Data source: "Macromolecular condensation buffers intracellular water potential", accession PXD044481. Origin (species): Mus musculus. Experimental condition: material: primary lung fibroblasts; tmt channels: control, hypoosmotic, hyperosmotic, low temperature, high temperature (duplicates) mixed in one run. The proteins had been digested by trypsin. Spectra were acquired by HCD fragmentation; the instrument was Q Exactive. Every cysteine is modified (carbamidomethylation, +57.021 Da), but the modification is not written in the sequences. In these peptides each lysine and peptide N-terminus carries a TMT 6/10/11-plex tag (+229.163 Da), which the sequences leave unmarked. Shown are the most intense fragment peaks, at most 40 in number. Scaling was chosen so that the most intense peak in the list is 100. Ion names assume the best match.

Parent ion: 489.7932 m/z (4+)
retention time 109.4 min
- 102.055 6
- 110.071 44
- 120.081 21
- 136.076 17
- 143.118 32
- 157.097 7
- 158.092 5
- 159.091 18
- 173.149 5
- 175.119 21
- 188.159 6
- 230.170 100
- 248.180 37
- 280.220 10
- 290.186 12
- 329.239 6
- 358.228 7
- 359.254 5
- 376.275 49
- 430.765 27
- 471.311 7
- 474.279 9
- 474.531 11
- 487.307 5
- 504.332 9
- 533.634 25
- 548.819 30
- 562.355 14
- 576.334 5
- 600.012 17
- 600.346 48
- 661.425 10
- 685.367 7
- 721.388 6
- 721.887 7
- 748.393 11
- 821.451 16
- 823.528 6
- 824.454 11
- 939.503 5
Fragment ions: 159.091: Imm-W, 230.170: tag ion, 359.254: y1-NH3+, 376.275: y1+, 430.765: y5++, 487.307: y6++, 504.332: y2+, 548.819: b6++, 685.367: y10++
Matches:
#1 KSADTLWGIQK, carrying a sodium ion in place of a proton (+21.982 Da) at an undetermined site (65%)
#2 QLYCKLCKR (10%)
The fragments do not clearly separate these candidates.